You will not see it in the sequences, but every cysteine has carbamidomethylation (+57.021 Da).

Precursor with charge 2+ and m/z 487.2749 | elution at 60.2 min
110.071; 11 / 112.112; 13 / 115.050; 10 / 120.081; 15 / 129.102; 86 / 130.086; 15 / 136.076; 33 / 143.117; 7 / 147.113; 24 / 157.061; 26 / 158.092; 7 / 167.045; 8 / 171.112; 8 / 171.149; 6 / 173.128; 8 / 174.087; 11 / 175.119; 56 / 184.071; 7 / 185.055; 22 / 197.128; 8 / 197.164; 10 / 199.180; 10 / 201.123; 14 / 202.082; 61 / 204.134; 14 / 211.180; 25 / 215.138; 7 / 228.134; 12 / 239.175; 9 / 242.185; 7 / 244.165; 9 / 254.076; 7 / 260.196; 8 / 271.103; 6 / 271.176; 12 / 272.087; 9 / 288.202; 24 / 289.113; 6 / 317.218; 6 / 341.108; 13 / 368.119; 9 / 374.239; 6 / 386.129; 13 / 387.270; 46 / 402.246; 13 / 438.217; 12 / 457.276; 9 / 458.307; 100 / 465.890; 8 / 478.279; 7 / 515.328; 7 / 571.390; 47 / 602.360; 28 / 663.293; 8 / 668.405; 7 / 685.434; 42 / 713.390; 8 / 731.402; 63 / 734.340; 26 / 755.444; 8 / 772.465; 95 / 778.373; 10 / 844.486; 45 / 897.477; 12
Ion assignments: 175.119 = y1; 288.202 = y2; 387.270 = y3; 458.307 = y4; 571.390 = y5; 685.434 = y6; 772.465 = y7; 202.082 = b2; 289.113 = b3; 158.092 = y1-NH3; 271.176 = y2-NH3; 668.405 = y6-NH3; 755.444 = y7-NH3; 184.071 = b2-H2O; 185.055 = b2-NH3; 271.103 = b3-H2O; 272.087 = b3-NH3; 386.129 = b4-NH3; 174.087 = a2; 143.117 = int(AV-CO); 171.112 = int(AV); 228.134 = int(NL)
Suggested sequence: SNSNLAVIR [99%]
Formula: C40H72N14O14 | Monoisotopic mass: 972.5352 Da | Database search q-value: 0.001 | Precursor neutral mass: 972.535 Da | Residues the ladder does not order: S1-N2

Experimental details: The sample: organism: microbial mat metagenome (Epsilon- and Gammaproteobacteria); material: filamentous microbial biofilm; setting: shallow-water marine gas vent, about 3 m depth; extract: total protein, Laemmli buffer and urea, in-gel trypsin digest; method: label-free nanoLC-MS/MS, C18, Q Exactive HF, data-dependent acquisition. Digestion protease: trypsin.